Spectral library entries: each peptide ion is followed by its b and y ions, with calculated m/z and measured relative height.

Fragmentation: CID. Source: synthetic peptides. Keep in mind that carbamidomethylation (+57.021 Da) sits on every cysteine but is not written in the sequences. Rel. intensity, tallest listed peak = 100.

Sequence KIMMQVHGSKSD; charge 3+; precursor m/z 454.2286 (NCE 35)
221.077 (3) [y_2]
242.186 (1) [b_2]
315.646 (12) [y_6 2+]
349.172 (1) [y_3]
365.180 (2) [y_7 2+]
366.201 (2) [b_6 2+]
429.209 (2) [y_8 2+]
434.730 (8) [b_7 2+]
436.204 (3) [y_4]
493.225 (16) [y_5]
494.729 (9) [y_9 2+]
504.267 (2) [b_4]
506.757 (3) [b_9 2+]
560.250 (100) [y_10 2+]
570.804 (5) [b_10 2+]
614.320 (7) [b_11 2+]
616.792 (60) [y_11 2+]
630.284 (12) [y_6]
632.326 (3) [b_5]
729.353 (3) [y_7]
731.394 (4) [b_6]
857.411 (2) [y_8]
988.452 (3) [y_9]
1012.507 (1) [b_9]

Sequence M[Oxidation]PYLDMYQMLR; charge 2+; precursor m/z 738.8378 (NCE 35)
245.095 (7) [b_2]
288.203 (5) [y_2]
408.159 (14) [b_3]
419.243 (14) [y_3]
478.720 (2) [y_7 2+]
521.243 (18) [b_4]
547.302 (27) [y_4]
616.794 (12) [y_9 2+]
636.270 (12) [b_5]
665.320 (16) [y_10 2+]
710.365 (54) [y_5]
767.310 (4) [b_6]
841.406 (36) [y_6]
930.374 (4) [b_7]
956.433 (100) [y_7]
1058.432 (5) [b_8]
1069.517 (50) [y_8]
1189.473 (5) [b_9]
1232.580 (41) [y_9]
1302.557 (5) [b_10]
1329.633 (7) [y_10]

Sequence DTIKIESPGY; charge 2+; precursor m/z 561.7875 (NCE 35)
182.081 (7) [y_1]
217.082 (5) [b_2]
239.103 (2) [y_2]
330.166 (5) [b_3]
336.155 (68) [y_3]
423.187 (100) [y_4]
442.740 (2) [b_8 2+]
453.750 (4) [y_8 2+]
458.261 (8) [b_4]
471.251 (6) [b_9 2+]
552.230 (6) [y_5]
571.345 (8) [b_5]
665.314 (11) [y_6]
700.388 (100) [b_6]
787.420 (67) [b_7]
793.409 (24) [y_7]
906.493 (14) [y_8]
941.494 (12) [b_9]

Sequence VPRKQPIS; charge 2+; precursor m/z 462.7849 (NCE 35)
316.187 (8) [y_3]
353.230 (5) [b_3]
410.264 (100) [b_7 2+]
413.251 (10) [y_7 2+]
444.245 (2) [y_4]
481.325 (5) [b_4]
609.383 (23) [b_5]

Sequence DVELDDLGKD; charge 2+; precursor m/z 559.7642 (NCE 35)
215.103 (27) [b_2]
262.140 (6) [y_2]
319.161 (20) [y_3]
344.145 (25) [b_3]
432.245 (10) [y_4]
452.717 (12) [y_8 2+]
457.229 (20) [b_4]
493.245 (47) [b_9 2+]
502.251 (5) [y_9 2+]
547.272 (15) [y_5]
572.256 (10) [b_5]
662.299 (41) [y_6]
687.283 (9) [b_6]
775.383 (47) [y_7]
800.367 (29) [b_7]
857.389 (21) [b_8]
904.426 (100) [y_8]
985.484 (34) [b_9]

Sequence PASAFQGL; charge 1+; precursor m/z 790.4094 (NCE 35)
256.129 (8) [b_3]
317.182 (6) [y_3]
327.166 (11) [b_4]
464.250 (18) [y_4]
474.235 (42) [b_5]
535.287 (2) [y_5]
602.293 (100) [b_6]
622.320 (14) [y_6]
659.315 (23) [b_7]
693.357 (4) [y_7]

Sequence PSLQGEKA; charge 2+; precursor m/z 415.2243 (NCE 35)
185.092 (51) [b_2]
218.150 (33) [y_2]
298.176 (24) [b_3]
323.182 (4) [y_6 2+]
347.193 (13) [y_3]
370.701 (64) [b_7 2+]
404.214 (82) [y_4]
426.235 (38) [b_4]
483.256 (5) [b_5]
532.273 (35) [y_5]
612.299 (71) [b_6]
645.357 (100) [y_6]
732.389 (84) [y_7]
740.394 (22) [b_7]

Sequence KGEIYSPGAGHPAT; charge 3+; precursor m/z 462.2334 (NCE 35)
277.140 (2) [y_6 2+]
288.155 (3) [y_3]
339.676 (7) [b_6 2+]
354.177 (100) [y_8 2+]
388.203 (1) [b_7 2+]
397.693 (11) [y_9 2+]
416.714 (11) [b_8 2+]
428.250 (4) [b_4]
452.232 (7) [b_9 2+]
482.236 (13) [y_5]
549.272 (3) [b_11 2+]
553.273 (5) [y_6]
591.314 (12) [b_5]
610.294 (14) [y_7]
633.317 (5) [b_13 2+]
678.346 (44) [b_6]
707.347 (9) [y_8]
832.420 (4) [b_8]

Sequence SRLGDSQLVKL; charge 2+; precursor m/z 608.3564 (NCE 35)
244.140 (2) [b_2]
260.197 (19) [y_2]
357.224 (2) [b_3]
359.265 (8) [y_3]
414.246 (1) [b_4]
429.227 (15) [b_8 2+]
430.248 (1) [y_8 2+]
472.349 (5) [y_4]
478.762 (4) [b_9 2+]
486.790 (8) [y_9 2+]
529.273 (41) [b_5]
542.809 (43) [b_10 2+]
564.840 (5) [y_10 2+]
600.408 (21) [y_5]
687.440 (22) [y_6]
744.363 (11) [b_7]
857.448 (35) [b_8]
859.488 (1) [y_8]
956.516 (100) [b_9]
972.572 (3) [y_9]
1084.611 (5) [b_10]

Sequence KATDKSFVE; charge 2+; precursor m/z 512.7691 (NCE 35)
148.060 (7) [y_1]
200.139 (8) [b_2]
247.129 (23) [y_2]
301.187 (4) [b_3]
316.174 (3) [b_6 2+]
362.679 (2) [y_6 2+]
389.708 (6) [b_7 2+]
394.197 (4) [y_3]
413.203 (4) [y_7 2+]
416.214 (39) [b_4]
439.243 (100) [b_8 2+]
448.722 (14) [y_8 2+]
481.229 (11) [y_4]
544.309 (19) [b_5]
609.324 (18) [y_5]
631.341 (9) [b_6]
724.351 (11) [y_6]
778.409 (26) [b_7]
825.399 (50) [y_7]
877.478 (36) [b_8]
896.436 (79) [y_8]

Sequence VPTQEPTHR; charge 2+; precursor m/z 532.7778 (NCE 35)
175.119 (2) [y_1]
197.128 (3) [b_2]
298.176 (2) [b_3]
384.193 (1) [y_6 2+]
413.226 (2) [y_3]
426.235 (30) [b_4]
434.717 (17) [y_7 2+]
483.244 (100) [y_8 2+]
510.278 (32) [y_4]
555.277 (12) [b_5]
639.321 (16) [y_5]
767.379 (9) [y_6]
868.427 (18) [y_7]
890.437 (5) [b_8]
965.480 (1) [y_8]

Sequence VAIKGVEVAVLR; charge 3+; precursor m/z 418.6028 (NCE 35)
171.113 (15) [b_2]
175.119 (2) [y_1]
194.139 (2) [y_3 2+]
229.658 (8) [y_4 2+]
279.192 (19) [y_5 2+]
284.197 (2) [b_3]
284.694 (1) [b_6 2+]
288.203 (24) [y_2]
343.713 (1) [y_6 2+]
349.216 (27) [b_7 2+]
387.271 (49) [y_3]
398.750 (44) [b_8 2+]
412.292 (10) [b_4]
434.269 (23) [b_9 2+]
458.309 (60) [y_4]
469.313 (1) [b_5]
483.803 (9) [b_10 2+]
485.806 (5) [y_9 2+]
540.345 (2) [b_11 2+]
542.348 (100) [y_10 2+]
557.377 (19) [y_5]
568.382 (6) [b_6]
577.866 (30) [y_11 2+]
697.424 (41) [b_7]
796.493 (13) [b_8]
867.530 (4) [b_9]

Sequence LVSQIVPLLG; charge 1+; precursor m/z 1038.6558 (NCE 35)
399.260 (5) [y_4]
428.250 (2) [b_4]
498.329 (4) [y_5]
541.334 (8) [b_5]
640.403 (41) [b_6]
737.456 (2) [b_7]
739.471 (3) [y_7]
826.503 (2) [y_8]
850.540 (19) [b_8]
963.624 (100) [b_9]